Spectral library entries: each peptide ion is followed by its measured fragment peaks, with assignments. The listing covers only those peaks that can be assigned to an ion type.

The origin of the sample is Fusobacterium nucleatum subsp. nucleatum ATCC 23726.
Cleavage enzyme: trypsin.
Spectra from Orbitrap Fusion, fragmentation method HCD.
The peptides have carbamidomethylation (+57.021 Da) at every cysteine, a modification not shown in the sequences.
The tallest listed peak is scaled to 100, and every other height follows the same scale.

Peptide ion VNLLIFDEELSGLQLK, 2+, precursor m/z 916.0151
[147.113]=12 y1
[171.113]=5 int(GL)
[183.113]=5 int(LS-H2O)
[197.092]=9 b2-NH3
[199.181]=11 int(LL-CO)
[200.140]=19 int(NL-CO)
[201.124]=25 int(LS)
[214.119]=100 b2
[227.176]=14 int(LL)
[228.135]=13 int(NL)
[242.151]=6 int(LQ)
[258.145]=5 int(LSG)
[260.198]=10 y2
[327.204]=96 b3
[341.219]=18 int(NLL)
[370.246]=8 y3-H2O
[371.230]=15 y3-NH3
[374.120]=7 int(DEE)
[386.205]=5 int(SGLQ)
[388.257]=13 y3
[412.293]=9 a4
[440.288]=17 b4
[454.304]=5 int(NLLI)
[501.341]=6 y4
[521.189]=6 int(FDEE)
[558.363]=17 y5
[645.395]=23 y6
[758.479]=13 y7
[887.523]=8 y8
[1016.564]=12 y9
[1131.592]=19 y10
[1278.661]=44 y11
[1391.745]=22 y12
[1504.827]=6 y13
Confidence: confident, 99%

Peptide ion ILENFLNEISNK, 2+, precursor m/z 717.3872
[129.102]=48 y1-H2O
[130.086]=17 y1-NH3
[147.113]=35 y1
[199.181]=100 a2
[227.176]=48 b2
[261.160]=100 y2
[330.182]=20 y3-H2O
[348.189]=53 y3
[357.178]=34 int(LEN)
[375.204]=13 int(NFL)
[391.163]=11 int(ENF)
[443.266]=14 y4-H2O
[461.274]=28 y4
[504.247]=14 int(LENF)
[704.361]=34 y6
[817.445]=26 y7
[964.513]=11 y8
[1078.559]=14 y9
[1207.601]=17 y10
Confidence: confident, 99%